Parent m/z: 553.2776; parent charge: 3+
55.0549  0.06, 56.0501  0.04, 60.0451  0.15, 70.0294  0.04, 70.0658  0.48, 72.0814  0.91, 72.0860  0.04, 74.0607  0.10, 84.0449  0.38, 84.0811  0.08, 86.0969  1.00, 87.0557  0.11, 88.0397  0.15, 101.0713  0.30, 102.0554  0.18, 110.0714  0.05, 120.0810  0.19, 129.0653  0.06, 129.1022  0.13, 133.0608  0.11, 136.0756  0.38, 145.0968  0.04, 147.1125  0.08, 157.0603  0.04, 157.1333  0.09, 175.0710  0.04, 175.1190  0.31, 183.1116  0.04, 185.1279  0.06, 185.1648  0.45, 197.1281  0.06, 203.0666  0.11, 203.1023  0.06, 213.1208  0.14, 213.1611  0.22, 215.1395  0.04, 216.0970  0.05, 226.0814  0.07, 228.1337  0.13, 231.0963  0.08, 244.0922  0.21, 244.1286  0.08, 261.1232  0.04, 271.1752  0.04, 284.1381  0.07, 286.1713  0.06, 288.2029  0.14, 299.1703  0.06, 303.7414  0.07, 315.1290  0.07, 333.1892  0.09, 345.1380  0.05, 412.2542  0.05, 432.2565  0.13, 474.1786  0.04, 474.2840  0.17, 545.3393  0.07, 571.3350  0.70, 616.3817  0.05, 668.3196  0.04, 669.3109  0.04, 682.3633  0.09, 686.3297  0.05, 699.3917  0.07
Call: VLTENEASDQPWLR
Assignment confidence: 99%
Other candidates: none
Mods: none
Molecular formula: C72H112N20O25
Error: +0.1 ppm
Explained intensity: 74%
Cleavages seen: 7 of 13
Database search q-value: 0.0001
Observed mass: 1656.811 Da
Stretches of unproven order: V1-L2, T3-E6, A7-D9
Fragment assignments:
55.0549  0.06 (unknown), 56.0501  0.04 (unknown), 60.0451  0.15 (imm S), 70.0294  0.04 (unknown), 70.0658  0.48 (imm P), 72.0814  0.91 (imm V), 72.0860  0.04 (unknown), 74.0607  0.10 (imm T), 84.0449  0.38 (imm E-H2O), 84.0811  0.08 (unknown), 86.0969  1.00 (imm L/I), 87.0557  0.11 (imm N), 88.0397  0.15 (imm D), 101.0713  0.30 (imm Q), 102.0554  0.18 (imm E), 110.0714  0.05 (unknown), 120.0810  0.19 (unknown), 129.0653  0.06 (unknown), 129.1022  0.13 (unknown), 133.0608  0.11 (unknown), 136.0756  0.38 (unknown), 145.0968  0.04 (unknown), 147.1125  0.08 (unknown), 157.0603  0.04 (unknown), 157.1333  0.09 (unknown), 175.0710  0.04 (internal SD-CO), 175.1190  0.31 (y1), 183.1116  0.04 (unknown), 185.1279  0.06 (unknown), 185.1648  0.45 (a2), 197.1281  0.06 (internal LT-H2O), 203.0666  0.11 (internal SD), 203.1023  0.06 (internal TE-CO), 213.1208  0.14 (unknown), 213.1611  0.22 (b2), 215.1395  0.04 (internal LT), 216.0970  0.05 (internal EN-CO), 226.0814  0.07 (internal EN-H2O), 228.1337  0.13 (unknown), 231.0963  0.08 (internal TE), 244.0922  0.21 (internal EN), 244.1286  0.08 (unknown), 261.1232  0.04 (unknown), 271.1752  0.04 (y2-NH3), 284.1381  0.07 (internal PW), 286.1713  0.06 (y4(2+)), 288.2029  0.14 (y2), 299.1703  0.06 (unknown), 303.7414  0.07 (unknown), 315.1290  0.07 (internal NEA), 333.1892  0.09 (unknown), 345.1380  0.05 (internal TEN), 412.2542  0.05 (unknown), 432.2565  0.13 (unknown), 474.1786  0.04 (unknown), 474.2840  0.17 (y3), 545.3393  0.07 (unknown), 571.3350  0.70 (y4), 616.3817  0.05 (unknown), 668.3196  0.04 (b6-H2O), 669.3109  0.04 (b6-NH3), 682.3633  0.09 (y5-NH3), 686.3297  0.05 (b6), 699.3917  0.07 (y5)
Probable second peptide in the scan: AGVIAINQSNAALVSAR, 3+, precursor 552.31. Ions: 129.0653: b2, 228.1337: b3, 333.1892: y3, 412.2542: b5, 432.2565: y4, 545.3393: y5, 616.3817: y6

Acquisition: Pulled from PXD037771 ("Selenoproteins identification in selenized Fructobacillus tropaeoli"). This one is from Fructobacillus tropaeoli. Sample details: strain: CRL 2034; material: cell-free extract; medium: MRSf; time: 24 h growth; extract: size-exclusion chromatography selenium peak fraction, trypsin digest. Cleavage enzyme: trypsin. Instrument: Q Exactive HF (fragmentation by HCD).